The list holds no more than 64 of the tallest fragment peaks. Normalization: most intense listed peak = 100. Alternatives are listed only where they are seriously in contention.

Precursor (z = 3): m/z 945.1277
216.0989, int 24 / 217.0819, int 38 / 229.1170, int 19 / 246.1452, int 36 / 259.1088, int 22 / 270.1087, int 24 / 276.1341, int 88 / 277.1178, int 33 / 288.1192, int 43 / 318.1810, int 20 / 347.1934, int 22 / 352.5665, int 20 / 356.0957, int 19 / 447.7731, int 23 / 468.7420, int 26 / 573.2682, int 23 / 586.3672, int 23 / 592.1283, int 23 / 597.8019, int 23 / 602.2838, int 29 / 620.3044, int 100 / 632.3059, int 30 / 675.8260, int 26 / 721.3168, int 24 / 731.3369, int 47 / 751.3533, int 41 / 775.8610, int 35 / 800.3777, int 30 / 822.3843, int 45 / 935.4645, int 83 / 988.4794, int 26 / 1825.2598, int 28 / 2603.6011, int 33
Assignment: FQSSAVMALQEASEAYLVGLFEDTNL (90%)
Mods: none
Formula: C126H193N29O43S
Error: +3.0 ppm
Bonds covered: 7 of 25
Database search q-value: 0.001
Termini: one end was not made by the enzyme
Assignments: y2 at 246.1452, y3 at 347.1934, b2 at 276.1341, b6 at 620.3044, b7 at 751.3533, b8 at 822.3843, b9 at 935.4645, y2-NH3 at 229.1170, b2-NH3 at 259.1088, int. QS at 216.0989, int. SE at 217.0819, int. EAS-H2O at 270.1087, int. FE at 277.1178, int. EAS at 288.1192, int. GLF at 318.1810

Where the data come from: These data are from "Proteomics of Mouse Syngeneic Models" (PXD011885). Species: Mus musculus. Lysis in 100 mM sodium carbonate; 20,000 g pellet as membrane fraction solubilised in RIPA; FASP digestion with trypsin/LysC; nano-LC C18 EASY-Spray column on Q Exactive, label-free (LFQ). Sample conditions: strain: CT26; tumor type: colorectal cancer; extract: membrane-enriched fraction. Digested with trypsin. MS instrument: Q Exactive | fragmentation: HCD.